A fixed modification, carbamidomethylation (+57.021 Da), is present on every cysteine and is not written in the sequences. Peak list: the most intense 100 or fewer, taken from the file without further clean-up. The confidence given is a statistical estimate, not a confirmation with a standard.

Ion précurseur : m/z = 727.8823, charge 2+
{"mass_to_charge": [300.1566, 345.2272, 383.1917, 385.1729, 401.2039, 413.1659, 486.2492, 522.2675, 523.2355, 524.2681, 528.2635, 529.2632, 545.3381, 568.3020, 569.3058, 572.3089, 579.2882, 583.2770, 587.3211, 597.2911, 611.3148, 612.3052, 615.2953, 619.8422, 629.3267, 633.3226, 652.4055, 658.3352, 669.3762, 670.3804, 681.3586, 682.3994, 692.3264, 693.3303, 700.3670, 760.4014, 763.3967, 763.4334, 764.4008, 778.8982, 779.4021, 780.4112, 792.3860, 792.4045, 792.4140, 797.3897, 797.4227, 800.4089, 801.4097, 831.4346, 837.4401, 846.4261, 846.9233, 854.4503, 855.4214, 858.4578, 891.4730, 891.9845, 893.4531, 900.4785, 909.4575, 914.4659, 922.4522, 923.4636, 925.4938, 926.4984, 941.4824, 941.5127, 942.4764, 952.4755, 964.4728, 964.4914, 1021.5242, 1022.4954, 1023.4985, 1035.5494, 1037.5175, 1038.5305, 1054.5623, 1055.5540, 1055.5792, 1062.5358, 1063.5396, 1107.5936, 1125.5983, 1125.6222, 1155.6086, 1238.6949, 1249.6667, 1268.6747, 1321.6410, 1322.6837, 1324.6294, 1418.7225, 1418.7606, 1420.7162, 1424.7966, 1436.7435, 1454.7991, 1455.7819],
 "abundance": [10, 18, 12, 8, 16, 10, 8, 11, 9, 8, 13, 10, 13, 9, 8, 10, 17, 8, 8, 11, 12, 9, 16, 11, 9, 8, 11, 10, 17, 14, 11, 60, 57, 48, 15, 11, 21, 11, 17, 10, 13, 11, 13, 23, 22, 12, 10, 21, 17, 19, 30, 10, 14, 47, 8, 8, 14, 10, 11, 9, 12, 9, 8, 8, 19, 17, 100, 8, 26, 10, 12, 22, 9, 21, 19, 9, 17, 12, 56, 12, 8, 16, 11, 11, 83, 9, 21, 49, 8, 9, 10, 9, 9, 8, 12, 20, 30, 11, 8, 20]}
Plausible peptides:
#1 DALTQYKLEFNL [0.99]
Modifications: none
Calculated monoisotopic mass: 1453.7453 Da
Precursor error: +3.3 ppm
Labelled peaks: 300.16 is b3 | 383.19 is b4-H2O | 401.20 is b4 | 692.33 is b6 | 693.33 is b6 isotope | 763.43 is y6 | 909.46 is y7-NH3 | 1037.52 is y8-NH3 | 1054.56 is y8 | 1062.54 is b9 | 1063.54 is b9 isotope | 1155.61 is y9 | 1268.67 is y10 | 1322.68 is y11-NH3

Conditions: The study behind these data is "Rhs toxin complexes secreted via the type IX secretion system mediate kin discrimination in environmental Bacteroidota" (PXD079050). The sample is from Chryseobacterium nematophagum. Recorded for this sample: material: culture supernatant (secreted proteins); time: overnight culture; extract: TCA precipitation. The digestion used trypsin. Spectra were acquired on timsTOF HT.